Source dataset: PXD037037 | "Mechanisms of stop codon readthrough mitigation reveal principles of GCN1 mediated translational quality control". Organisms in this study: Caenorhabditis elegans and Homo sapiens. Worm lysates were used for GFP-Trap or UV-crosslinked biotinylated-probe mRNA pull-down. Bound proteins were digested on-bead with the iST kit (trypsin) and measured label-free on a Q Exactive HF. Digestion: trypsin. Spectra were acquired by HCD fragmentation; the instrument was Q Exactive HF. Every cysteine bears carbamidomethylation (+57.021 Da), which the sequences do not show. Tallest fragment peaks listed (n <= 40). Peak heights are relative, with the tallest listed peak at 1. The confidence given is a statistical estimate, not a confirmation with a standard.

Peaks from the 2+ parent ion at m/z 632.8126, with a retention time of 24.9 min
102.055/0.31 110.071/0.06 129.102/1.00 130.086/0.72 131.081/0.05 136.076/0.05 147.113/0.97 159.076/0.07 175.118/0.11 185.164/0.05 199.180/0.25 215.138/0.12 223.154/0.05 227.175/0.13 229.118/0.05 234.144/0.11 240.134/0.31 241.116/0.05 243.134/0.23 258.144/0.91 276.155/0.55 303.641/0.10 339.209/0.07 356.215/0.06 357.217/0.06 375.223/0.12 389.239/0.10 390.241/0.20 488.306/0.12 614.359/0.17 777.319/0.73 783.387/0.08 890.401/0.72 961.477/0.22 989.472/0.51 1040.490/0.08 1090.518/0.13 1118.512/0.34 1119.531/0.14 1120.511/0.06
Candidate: ASSMREDLVEK
Chance of being right: 99%
Molecular formula: C51H89N15O20S; Monoisotopic mass: 1263.6129 Da; Precursor error: -1.8 ppm; Intensity explained: 74%; Backbone bonds with an ion: 5 of 10; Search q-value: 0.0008; Protein's organism: Homo sapiens; Observed mass: 1263.611 Da
Peak identities: imm E 102.06, y1-H2O 129.10, y1-NH3 130.09, a2 131.08, y1 147.11, b2 159.08, internal DL 229.12, y2-H2O 258.14, y2 276.16, y3 375.22, y4 488.31, b7 777.32, b8 890.40, a9 961.48, b9 989.47, a10 1090.52, b10 1118.51